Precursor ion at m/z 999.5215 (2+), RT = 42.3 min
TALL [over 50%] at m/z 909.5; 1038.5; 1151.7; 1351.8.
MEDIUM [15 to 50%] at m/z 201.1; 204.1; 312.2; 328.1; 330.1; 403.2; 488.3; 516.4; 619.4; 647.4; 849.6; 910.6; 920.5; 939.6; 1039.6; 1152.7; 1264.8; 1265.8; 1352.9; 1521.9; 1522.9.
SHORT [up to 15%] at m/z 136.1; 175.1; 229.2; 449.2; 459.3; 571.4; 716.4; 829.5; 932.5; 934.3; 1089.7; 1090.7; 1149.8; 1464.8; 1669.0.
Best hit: MPTFGLSLLEPRPSGPEAV
How sure: 99%
Mods: none
Elemental formula: C90H144N22O27S
Theoretical neutral mass: 1997.0292 Da
Error: -0.4 ppm
Backbone bonds with an ion: 10 of 18
Measured neutral mass: 1997.028 Da
Peptide ends: one end was not made by the enzyme
Annotated peaks: 201.1 = a2 | 229.2 = b2 | 312.2 = b3-H2O | 330.1 = b3 | 449.2 = a4 | 459.3 = b4-H2O | 516.4 = b5-H2O | 619.4 = a6 | 647.4 = b6 | 716.4 = b7-H2O | 829.5 = b8-H2O | 909.5 = y9 | 910.6 = y9 iso1 | 934.3 = y18++ | 1038.5 = y10 | 1039.6 = y10 iso1 | 1089.7 = b10 | 1151.7 = y11 | 1152.7 = y11 iso1 | 1264.8 = y12 | 1265.8 = y12 iso1 | 1351.8 = y13 | 1352.9 = y13 iso1 | 1464.8 = y14 | 1521.9 = y15 | 1522.9 = y15 iso1 | 1669.0 = y16

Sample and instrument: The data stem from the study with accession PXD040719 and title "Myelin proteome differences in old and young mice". The sample material stems from Mus musculus. Proteolysis was carried out with trypsin. Peptides were fragmented with HCD and the spectra were recorded on Orbitrap Fusion Lumos. Low-resolution MS/MS; allow 0.5 m/z on fragment masses.